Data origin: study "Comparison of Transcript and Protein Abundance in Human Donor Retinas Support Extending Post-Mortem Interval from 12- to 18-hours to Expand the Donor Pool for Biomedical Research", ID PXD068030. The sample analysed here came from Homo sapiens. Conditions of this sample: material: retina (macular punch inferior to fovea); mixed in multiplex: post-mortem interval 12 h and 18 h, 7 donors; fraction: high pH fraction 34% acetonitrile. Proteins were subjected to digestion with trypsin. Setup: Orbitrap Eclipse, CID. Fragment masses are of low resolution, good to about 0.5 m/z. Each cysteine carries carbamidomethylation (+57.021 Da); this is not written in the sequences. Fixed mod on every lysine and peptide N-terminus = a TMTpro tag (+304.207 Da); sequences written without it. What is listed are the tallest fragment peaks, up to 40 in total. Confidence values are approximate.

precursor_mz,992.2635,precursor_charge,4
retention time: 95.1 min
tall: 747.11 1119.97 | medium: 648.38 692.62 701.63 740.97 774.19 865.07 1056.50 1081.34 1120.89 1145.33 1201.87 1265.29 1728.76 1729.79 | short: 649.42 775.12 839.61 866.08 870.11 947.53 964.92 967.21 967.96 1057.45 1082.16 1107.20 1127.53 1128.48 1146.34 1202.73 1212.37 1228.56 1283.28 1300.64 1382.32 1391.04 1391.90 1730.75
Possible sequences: {"MVIPGGIDVNTYLQKPSQGMTAADDFFQGTR": "90%"}
Mass error: -1.6 ppm; Bond coverage: 10 of 30; Organism: Homo sapiens; Neutral mass: 3965.025 Da; Order not fixed by the main ion series: M1-I3, P4-N10, P16-M20, A23-R31
Matched peaks:
b(3) 648.38
b(3) isotope 649.42
b(11)^2+ 701.63
b(15)^3+ 747.11
y(16)^2+ 865.07
y(9) 1056.50
y(9) isotope 1057.45
y(17)^2+ 1081.34
y(28)^3+ 1107.20
b(15)^2+ 1119.97
y(10) 1127.53
y(10) isotope 1128.48
y(18)^2+ 1145.33
y(19)^2+ 1201.87
y(11) 1228.56
y(20)^2+ 1283.28
b(10) 1300.64
y(16) 1728.76
y(16) isotope 1729.79